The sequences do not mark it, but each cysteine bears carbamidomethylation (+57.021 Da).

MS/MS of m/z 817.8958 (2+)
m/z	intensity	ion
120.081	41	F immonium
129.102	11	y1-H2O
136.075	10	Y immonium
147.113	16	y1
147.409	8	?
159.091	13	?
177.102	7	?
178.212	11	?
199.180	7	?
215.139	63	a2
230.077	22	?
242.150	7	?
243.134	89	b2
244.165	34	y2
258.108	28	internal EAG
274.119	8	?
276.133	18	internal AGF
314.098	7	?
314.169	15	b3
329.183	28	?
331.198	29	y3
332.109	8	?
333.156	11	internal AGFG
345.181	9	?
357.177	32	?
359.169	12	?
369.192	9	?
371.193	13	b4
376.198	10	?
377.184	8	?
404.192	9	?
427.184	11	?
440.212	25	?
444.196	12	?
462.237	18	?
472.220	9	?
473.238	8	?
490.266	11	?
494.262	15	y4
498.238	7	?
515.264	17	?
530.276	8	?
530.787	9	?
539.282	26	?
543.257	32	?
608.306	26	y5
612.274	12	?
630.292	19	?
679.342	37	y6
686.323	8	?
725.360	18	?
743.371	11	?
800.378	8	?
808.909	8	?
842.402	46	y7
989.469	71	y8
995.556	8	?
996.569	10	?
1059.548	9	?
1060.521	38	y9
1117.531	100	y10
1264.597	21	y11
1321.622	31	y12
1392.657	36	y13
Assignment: LEAGFGAFYANYSPK
Posterior probability: 99%
PTMs: none | Theoretical neutral mass: 1633.7777 Da | Intensity explained: 61% | Measured neutral mass: 1633.777 Da

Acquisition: Experimental condition: run type: standard; material: synthetic tryptic peptide pool. Tandem mass spectra were obtained on Orbitrap Fusion ETD by means of HCD fragmentation. The sample consists of synthetic peptides.